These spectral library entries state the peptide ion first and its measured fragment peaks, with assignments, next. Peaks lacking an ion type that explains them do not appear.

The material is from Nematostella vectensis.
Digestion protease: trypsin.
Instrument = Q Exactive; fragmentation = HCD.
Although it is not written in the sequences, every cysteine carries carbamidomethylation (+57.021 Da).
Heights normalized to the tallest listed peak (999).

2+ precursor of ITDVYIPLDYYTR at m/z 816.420
136.076  139 [imm(Y)] | 175.119  74 [y1] | 183.149  41 [int. IP-28] | 187.108  81 [int. DV-28] | 187.144  144 [a2] | 197.128  84 [b2-18] | 211.144  40 [int. IP] | 215.103  33 [int. DV]
215.139  176 [b2] | 217.082  50 [int. TD] | 249.160  73 [int. YI-28] | 263.139  91 [int. VY] | 277.153  76 [int. YI] | 312.155  174 [b3-18] | 316.150  178 [int. TDV] | 326.171  38 [int. PLD]
330.166  292 [b3] | 376.223  46 [int. VYI] | 378.164  78 [int. DVY] | 401.239  129 [a4] | 429.235  124 [b4] | 479.213  143 [int. TDVY] | 491.251  33 [int. DVYI] | 564.303  67 [a5]
574.284  43 [b5-18] | 592.299  145 [b5] | 602.292  257 [y4] | 910.437  45 [y7-17] | 927.456  999 [y7] | 1040.538  240 [y8] | 1203.605  272 [y9] | 1417.709  67 [y11]
Conf.: 99%